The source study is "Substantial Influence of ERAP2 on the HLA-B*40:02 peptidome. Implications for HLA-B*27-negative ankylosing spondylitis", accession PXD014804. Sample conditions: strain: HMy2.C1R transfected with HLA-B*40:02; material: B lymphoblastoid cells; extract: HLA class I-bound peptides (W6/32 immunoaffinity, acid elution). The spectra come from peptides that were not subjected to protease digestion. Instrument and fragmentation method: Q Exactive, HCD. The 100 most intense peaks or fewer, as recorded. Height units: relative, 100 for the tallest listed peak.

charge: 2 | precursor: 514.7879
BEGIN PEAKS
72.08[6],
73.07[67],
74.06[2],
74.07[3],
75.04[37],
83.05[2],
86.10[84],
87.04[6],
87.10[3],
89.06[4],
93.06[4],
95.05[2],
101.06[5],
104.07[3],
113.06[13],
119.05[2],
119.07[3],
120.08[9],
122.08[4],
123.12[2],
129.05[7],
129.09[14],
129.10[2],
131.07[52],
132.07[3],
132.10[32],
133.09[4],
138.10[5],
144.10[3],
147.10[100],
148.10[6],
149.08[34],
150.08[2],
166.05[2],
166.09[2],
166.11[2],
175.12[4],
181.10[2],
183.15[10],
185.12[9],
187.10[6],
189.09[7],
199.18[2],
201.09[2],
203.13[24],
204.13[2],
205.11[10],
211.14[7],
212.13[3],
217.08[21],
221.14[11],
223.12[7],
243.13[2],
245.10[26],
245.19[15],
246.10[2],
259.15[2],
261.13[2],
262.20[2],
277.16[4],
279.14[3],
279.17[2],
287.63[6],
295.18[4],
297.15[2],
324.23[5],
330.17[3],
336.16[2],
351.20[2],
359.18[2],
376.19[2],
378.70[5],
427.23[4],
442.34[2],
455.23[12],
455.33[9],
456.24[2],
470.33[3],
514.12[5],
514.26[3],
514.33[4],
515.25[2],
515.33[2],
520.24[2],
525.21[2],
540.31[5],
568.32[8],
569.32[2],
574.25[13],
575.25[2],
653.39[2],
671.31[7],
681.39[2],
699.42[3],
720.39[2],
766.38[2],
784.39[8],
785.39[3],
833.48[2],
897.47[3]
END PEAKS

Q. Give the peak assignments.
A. 132.10 -> y1, 245.19 -> y2, 455.33 -> y4, 699.42 -> y6, 217.08 -> b2, 330.17 -> b3, 574.25 -> b5, 671.31 -> b6, 784.39 -> b7, 897.47 -> b8, 720.39 -> b7-CH4SO, 766.38 -> b7-H2O, 833.48 -> b8-CH4SO, 189.09 -> a2, 324.23 -> internal-PLL, 455.23 -> internal-LPM(ox)P, 568.32 -> internal-PM(ox)PLL, 86.10 -> immonium L/I, 87.10 -> immonium L/I iso1, 456.24 -> internal-LPM(ox)P iso1, 569.32 -> internal-PM(ox)PLL iso1, 575.25 -> b5 iso1, 785.39 -> b7 iso1

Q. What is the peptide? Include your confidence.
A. SELPM(ox)PLLI (0.99)

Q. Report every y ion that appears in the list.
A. y1, y2, y4 and y6.

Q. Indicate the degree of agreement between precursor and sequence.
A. Using the theoretical m/z of 514.7885, one obtains an error of -1.1 ppm.

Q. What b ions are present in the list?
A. b2, b3, b5, b6, b7 and b8.

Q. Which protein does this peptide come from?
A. UDP-N-acetylglucosamine--dolichyl-phosphate N-acetylglucosaminephosphotransferase (DPAGT1, Q9H3H5), residues 5 to 13.